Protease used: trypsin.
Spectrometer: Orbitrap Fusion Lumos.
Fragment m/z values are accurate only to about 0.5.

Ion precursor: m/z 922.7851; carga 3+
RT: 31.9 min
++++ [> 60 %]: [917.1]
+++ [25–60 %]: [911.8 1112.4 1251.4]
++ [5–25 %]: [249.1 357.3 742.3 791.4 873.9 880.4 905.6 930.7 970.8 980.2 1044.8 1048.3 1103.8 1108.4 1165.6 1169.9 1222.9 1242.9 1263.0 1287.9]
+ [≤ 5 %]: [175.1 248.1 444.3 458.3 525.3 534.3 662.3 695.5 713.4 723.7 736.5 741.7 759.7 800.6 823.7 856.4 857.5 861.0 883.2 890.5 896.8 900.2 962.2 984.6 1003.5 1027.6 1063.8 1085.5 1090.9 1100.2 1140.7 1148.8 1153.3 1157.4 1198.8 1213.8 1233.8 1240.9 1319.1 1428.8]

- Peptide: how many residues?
  It contains 25 residues.

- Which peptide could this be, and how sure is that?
  QHGNNQEVLTQASTTLESDLRPGDR [99%]

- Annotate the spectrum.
  y1 at 175.1 | b2-H2O at 248.1 | b2-NH3 at 249.1 | y6²⁺ at 357.3 | y4 at 444.3 | y8²⁺ at 458.3 | b6-NH3 at 662.3 | y6 at 713.4 | b7-NH3 at 791.4 | y16²⁺ at 873.9 | y24³⁺ at 880.4 | prec-H2O³⁺ at 917.1 | y17²⁺ at 930.7 | y18²⁺ at 980.2 | b9-NH3 at 1003.5 | y19²⁺ at 1044.8 | y20²⁺ at 1108.4 | y21²⁺ at 1165.6 | y23²⁺ at 1251.4

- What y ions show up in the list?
  y1, y4, y6, y8, y16, y17, y18, y19, y20, y21, y23 and y24.

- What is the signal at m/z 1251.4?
  The m/z 1251.4 peak is y23²⁺, meaning the last 23 residues (GNNQEVLTQASTTLESDLRPGDR), charge 2+.

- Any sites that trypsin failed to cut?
  Missed sites: 0.